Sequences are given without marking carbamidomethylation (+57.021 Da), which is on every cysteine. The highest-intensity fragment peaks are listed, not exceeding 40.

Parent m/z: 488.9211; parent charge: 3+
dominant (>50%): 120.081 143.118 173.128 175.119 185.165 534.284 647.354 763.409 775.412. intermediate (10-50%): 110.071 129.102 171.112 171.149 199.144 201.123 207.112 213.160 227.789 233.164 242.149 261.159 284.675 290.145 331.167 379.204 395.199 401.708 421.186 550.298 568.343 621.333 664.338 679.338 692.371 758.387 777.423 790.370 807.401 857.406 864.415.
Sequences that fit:
1) LFLSFSGSDVQHK: 60%
Observed mass: 1463.741 Da
Marked peaks: 857.406: y8+ | 261.159: b2+ | 129.102: y1-H2O+ | 395.199: y3-NH3+ | 233.164: a2+ | 110.071: immonium H | 120.081: immonium F

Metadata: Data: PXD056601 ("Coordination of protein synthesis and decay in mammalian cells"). The specimen is from Mus musculus. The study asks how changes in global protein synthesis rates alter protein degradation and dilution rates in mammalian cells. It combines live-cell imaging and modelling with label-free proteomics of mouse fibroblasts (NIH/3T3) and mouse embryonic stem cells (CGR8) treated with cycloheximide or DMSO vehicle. The protein sample was treated with trypsin for digestion. MS2 spectra: HCD, acquired on Orbitrap Exploris 480.